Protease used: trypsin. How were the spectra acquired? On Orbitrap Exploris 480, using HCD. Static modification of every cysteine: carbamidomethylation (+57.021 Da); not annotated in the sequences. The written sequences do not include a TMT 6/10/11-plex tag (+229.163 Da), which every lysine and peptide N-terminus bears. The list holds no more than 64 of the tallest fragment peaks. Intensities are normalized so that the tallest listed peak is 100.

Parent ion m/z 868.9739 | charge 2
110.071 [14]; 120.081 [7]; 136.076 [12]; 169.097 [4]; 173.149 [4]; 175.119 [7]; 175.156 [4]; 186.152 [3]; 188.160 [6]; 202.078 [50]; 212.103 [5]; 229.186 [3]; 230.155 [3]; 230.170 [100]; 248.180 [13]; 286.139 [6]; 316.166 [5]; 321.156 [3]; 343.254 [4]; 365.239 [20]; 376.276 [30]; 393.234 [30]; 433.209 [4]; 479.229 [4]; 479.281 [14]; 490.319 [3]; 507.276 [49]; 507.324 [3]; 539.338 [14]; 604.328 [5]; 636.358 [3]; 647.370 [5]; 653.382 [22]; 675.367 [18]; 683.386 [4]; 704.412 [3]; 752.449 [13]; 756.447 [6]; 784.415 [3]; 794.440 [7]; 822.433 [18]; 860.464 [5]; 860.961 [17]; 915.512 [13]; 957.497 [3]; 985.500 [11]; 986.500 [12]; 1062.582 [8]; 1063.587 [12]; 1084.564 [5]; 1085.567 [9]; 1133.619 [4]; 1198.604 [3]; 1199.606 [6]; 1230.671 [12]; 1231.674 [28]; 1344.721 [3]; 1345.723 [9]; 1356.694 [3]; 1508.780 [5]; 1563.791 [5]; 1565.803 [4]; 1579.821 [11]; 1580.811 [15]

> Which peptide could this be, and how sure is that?
#1 YNPAFYVNYK, probability 99%

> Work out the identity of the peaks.
ion	m/z
whole tag	230.170
b2	507.276
b1	393.234
y1	376.276
y3	653.382
a1	365.239
b4	675.367
b5	822.433
a2	479.281
y2	539.338
y5	915.512
y4	752.449
y8	1230.671
b6 iso1	986.500
immonium Y	136.076
b6	985.500
y6	1062.582
a5	794.440
immonium F	120.081
a4	647.370
int(PAF)	316.166
b7	1084.564
parent-NH3²⁺	860.464
b3	604.328
int(NP)	212.103
y7	1133.619
int(PA)	169.097
int(PAFY)	479.229
b8	1198.604
a6	957.497
y3-NH3	636.358
y9	1344.721

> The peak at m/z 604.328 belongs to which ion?
m/z 604.328 is labelled b3, which refers to the first 3 residues (YNP), charge 1+.

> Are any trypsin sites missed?
No site was missed.